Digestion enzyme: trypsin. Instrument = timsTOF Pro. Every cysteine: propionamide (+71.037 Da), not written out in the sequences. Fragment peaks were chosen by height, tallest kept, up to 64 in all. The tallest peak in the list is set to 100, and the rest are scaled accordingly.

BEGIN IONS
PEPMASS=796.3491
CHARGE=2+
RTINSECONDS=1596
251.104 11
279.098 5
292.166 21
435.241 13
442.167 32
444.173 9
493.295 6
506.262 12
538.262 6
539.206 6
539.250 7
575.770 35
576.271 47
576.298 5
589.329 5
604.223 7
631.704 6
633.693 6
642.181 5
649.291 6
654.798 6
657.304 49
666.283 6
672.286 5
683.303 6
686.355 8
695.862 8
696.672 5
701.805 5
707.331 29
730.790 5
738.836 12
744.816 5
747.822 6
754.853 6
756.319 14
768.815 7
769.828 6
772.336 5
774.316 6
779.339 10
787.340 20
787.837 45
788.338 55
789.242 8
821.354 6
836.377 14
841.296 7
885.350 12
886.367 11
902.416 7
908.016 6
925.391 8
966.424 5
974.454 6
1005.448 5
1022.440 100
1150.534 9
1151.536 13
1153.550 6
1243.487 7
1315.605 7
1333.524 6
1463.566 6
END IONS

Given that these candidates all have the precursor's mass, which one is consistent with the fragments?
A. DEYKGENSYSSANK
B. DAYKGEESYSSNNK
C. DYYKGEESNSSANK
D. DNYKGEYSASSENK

Candidate C: DYYKGEESNSSANK. The b and y ion matches total 3 for A, 2 for B, 13 for C and 2 for D.

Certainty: confident, 99%
Ion assignments:
506.262  y(5)
707.331  y(7)
836.377  y(8)
1022.440  y(10)
1150.534  y(11)
575.770  y(11)²⁺
657.304  y(12)²⁺
738.836  y(13)²⁺
279.098  b(2)
442.167  b(3)
756.319  b(6)
885.350  b(7)
666.283  b(12)²⁺
1243.487  b(11)-NH3
251.104  a(2)
787.340  precursor-H2O²⁺
787.837  precursor-NH3²⁺
292.166  internal YK
576.271  y(11)²⁺ M+1
788.338  precursor-NH3²⁺ M+1